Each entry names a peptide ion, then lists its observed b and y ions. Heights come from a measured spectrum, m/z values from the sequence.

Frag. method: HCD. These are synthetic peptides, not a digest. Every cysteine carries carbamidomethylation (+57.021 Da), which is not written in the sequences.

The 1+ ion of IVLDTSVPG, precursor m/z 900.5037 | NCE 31
MZ=173.092|INT=350(y2) MZ=213.160|INT=1000(b2) MZ=272.160|INT=90(y3) MZ=326.244|INT=240(b3) MZ=441.271|INT=410(b4)
MZ=542.318|INT=240(b5) MZ=629.350|INT=390(b6) MZ=728.419|INT=80(b7)

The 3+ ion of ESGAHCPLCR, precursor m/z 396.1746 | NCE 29
MZ=175.119|INT=290(y1) MZ=273.147|INT=110(y4(2+)) MZ=335.150|INT=950(y2) MZ=353.162|INT=100(y5(2+)) MZ=421.692|INT=390(y6(2+))
MZ=448.234|INT=270(y3) MZ=457.210|INT=50(y7(2+)) MZ=485.721|INT=370(y8(2+)) MZ=529.237|INT=160(y9(2+)) MZ=545.286|INT=1000(y4)
MZ=705.317|INT=590(y5) MZ=842.376|INT=60(y6)

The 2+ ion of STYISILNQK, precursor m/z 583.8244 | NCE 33
MZ=147.113|INT=170(y1) MZ=189.087|INT=140(b2) MZ=275.171|INT=200(y2) MZ=352.150|INT=140(b3) MZ=389.214|INT=300(y3)
MZ=465.234|INT=20(b4) MZ=502.298|INT=270(y4) MZ=615.382|INT=160(y5) MZ=702.414|INT=1000(y6) MZ=815.499|INT=420(y7)
MZ=978.562|INT=240(y8)

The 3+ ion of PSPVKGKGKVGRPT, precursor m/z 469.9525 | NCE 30
MZ=185.092|INT=210(b2) MZ=217.118|INT=20(y2) MZ=329.206|INT=10(y6(2+)) MZ=357.716|INT=20(y7(2+)) MZ=430.241|INT=60(y4)
MZ=450.275|INT=60(y9(2+)) MZ=514.322|INT=260(y10(2+)) MZ=529.309|INT=100(y5) MZ=563.856|INT=100(y11(2+)) MZ=612.383|INT=1000(y12(2+))
MZ=655.899|INT=400(y13(2+)) MZ=657.404|INT=20(y6) MZ=714.426|INT=90(y7) MZ=842.521|INT=20(y8) MZ=899.542|INT=90(y9)
MZ=1027.637|INT=20(y10)

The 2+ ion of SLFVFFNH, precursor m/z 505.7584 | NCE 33
MZ=156.077|INT=590(y1) MZ=201.123|INT=590(b2) MZ=270.120|INT=630(y2) MZ=348.192|INT=260(b3) MZ=417.188|INT=390(y3)
MZ=564.257|INT=1000(y4) MZ=663.325|INT=440(y5) MZ=810.393|INT=430(y6)

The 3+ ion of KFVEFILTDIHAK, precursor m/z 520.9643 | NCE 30
MZ=147.113|INT=110(y1) MZ=218.150|INT=60(y2) MZ=234.650|INT=20(y4(2+)) MZ=276.171|INT=30(b2) MZ=292.164|INT=30(y5(2+))
MZ=342.687|INT=120(y6(2+)) MZ=355.209|INT=150(y3) MZ=375.239|INT=40(b3) MZ=399.229|INT=100(y7(2+)) MZ=455.771|INT=20(y8(2+))
MZ=468.293|INT=240(y4) MZ=489.787|INT=20(b8(2+)) MZ=504.282|INT=140(b4) MZ=583.320|INT=320(y5) MZ=593.827|INT=10(y10(2+))
MZ=643.361|INT=20(y11(2+)) MZ=651.350|INT=880(b5) MZ=672.372|INT=10(b11(2+)) MZ=684.367|INT=1000(y6) MZ=707.890|INT=20(b12(2+))
MZ=764.434|INT=650(b6) MZ=797.452|INT=610(y7) MZ=877.518|INT=90(b7) MZ=910.536|INT=40(y8) MZ=1057.604|INT=20(y9)

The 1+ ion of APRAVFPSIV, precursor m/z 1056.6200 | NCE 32
MZ=169.097|INT=367(b2) MZ=231.170|INT=100(y2) MZ=325.198|INT=667(b3) MZ=396.235|INT=333(b4) MZ=415.255|INT=633(y4)
MZ=495.304|INT=400(b5) MZ=562.324|INT=800(y5) MZ=642.372|INT=833(b6) MZ=739.425|INT=100(b7) MZ=826.457|INT=200(b8)
MZ=888.530|INT=1000(y8) MZ=939.541|INT=733(b9) MZ=985.583|INT=200(y9)

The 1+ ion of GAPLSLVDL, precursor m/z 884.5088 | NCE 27
MZ=226.119|INT=120(b3) MZ=247.129|INT=40(y2) MZ=339.203|INT=230(b4) MZ=346.197|INT=60(y3) MZ=426.235|INT=290(b5)
MZ=459.281|INT=50(y4) MZ=539.319|INT=680(b6) MZ=546.313|INT=110(y5) MZ=638.387|INT=850(b7) MZ=753.414|INT=200(b8)
MZ=756.450|INT=1000(y7)

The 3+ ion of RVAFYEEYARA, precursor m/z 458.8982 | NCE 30
MZ=240.632|INT=60(y4(2+)) MZ=246.156|INT=110(y2) MZ=317.193|INT=310(y3) MZ=327.214|INT=170(b3) MZ=474.282|INT=1000(b4)
MZ=480.257|INT=580(y4) MZ=609.299|INT=560(y5) MZ=637.346|INT=480(b5) MZ=738.342|INT=300(y6) MZ=766.388|INT=270(b6)
MZ=895.431|INT=80(b7) MZ=901.405|INT=30(y7)

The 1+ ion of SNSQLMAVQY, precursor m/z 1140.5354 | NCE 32
MZ=182.081|INT=40(y1) MZ=202.082|INT=820(b2) MZ=289.114|INT=490(b3) MZ=310.140|INT=290(y2) MZ=417.173|INT=710(b4)
MZ=480.245|INT=20(y4) MZ=530.257|INT=1000(b5) MZ=661.297|INT=240(b6) MZ=732.334|INT=370(b7) MZ=831.403|INT=100(b8)
MZ=959.461|INT=20(b9)

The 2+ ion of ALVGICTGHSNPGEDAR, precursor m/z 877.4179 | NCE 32
MZ=175.119|INT=200(y1) MZ=185.128|INT=450(b2) MZ=246.156|INT=1000(y2) MZ=284.197|INT=120(b3) MZ=341.218|INT=680(b4)
MZ=361.183|INT=200(y3) MZ=454.302|INT=110(b5) MZ=520.231|INT=130(y10(2+)) MZ=570.755|INT=110(y11(2+)) MZ=644.300|INT=980(y6)
MZ=650.770|INT=450(y12(2+)) MZ=707.312|INT=180(y13(2+)) MZ=735.823|INT=470(y14(2+)) MZ=758.343|INT=310(y7) MZ=785.357|INT=590(y15(2+))
MZ=845.375|INT=520(y8) MZ=909.461|INT=130(b9) MZ=982.434|INT=250(y9) MZ=996.493|INT=80(b10) MZ=1039.455|INT=530(y10)
MZ=1110.536|INT=260(b11) MZ=1140.503|INT=630(y11) MZ=1300.533|INT=850(y12) MZ=1470.639|INT=360(y14) MZ=1508.680|INT=130(b15)
MZ=1569.707|INT=120(y15)